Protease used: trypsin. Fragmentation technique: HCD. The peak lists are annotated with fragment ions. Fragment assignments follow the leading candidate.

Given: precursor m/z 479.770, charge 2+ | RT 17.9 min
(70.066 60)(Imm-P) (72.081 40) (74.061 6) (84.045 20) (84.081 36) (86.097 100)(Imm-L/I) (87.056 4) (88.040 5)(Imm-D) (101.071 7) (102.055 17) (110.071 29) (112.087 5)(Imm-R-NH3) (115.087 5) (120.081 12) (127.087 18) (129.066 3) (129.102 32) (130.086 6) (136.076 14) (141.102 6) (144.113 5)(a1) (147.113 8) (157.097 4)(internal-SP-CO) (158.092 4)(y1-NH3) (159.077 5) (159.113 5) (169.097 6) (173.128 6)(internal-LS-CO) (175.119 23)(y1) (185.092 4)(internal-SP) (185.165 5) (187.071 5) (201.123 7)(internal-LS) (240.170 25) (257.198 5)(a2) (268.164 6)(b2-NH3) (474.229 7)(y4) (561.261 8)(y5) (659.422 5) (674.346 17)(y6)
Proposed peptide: K[Carbamyl]ILSPSDR
Conf.: possible
Precursor neutral mass: 957.525 Da